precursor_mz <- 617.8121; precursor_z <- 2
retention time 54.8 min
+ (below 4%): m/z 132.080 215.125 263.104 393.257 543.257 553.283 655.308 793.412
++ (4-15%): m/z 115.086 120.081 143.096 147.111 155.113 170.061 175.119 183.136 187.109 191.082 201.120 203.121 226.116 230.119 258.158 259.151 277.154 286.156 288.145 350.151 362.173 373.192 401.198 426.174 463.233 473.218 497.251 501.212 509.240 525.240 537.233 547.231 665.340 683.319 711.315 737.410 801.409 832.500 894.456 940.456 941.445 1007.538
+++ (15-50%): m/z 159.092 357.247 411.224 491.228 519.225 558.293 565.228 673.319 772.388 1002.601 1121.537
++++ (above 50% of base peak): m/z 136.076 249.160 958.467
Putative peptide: LYWVDFYTK
Match confidence: firm, 99%
Alternative assignments: none
Modifications: none; Calculated monoisotopic mass: 1233.6070 Da; Cleavages seen: 7 of 8; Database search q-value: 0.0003; Observed mass: 1233.610 Da; Order not fixed by the main ion series: Y7-T8
Fragment matches: 120.081 (immonium F) | 136.076 (immonium Y) | 147.111 (y1) | 159.092 (immonium W) | 249.160 (a2) | 258.158 (int(WV-CO)) | 263.104 (int(DF)) | 277.154 (b2) | 286.156 (int(WV)) | 350.151 (int(YW)) | 362.173 (int(VDF)) | 411.224 (y3) | 463.233 (b3) | 558.293 (y4) | 655.308 (y5-H2O) | 673.319 (y5) | 772.388 (y6) | 940.456 (y7-H2O) | 941.445 (y7-NH3) | 958.467 (y7) | 1121.537 (y8)

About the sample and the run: Proteins were subjected to digestion with trypsin.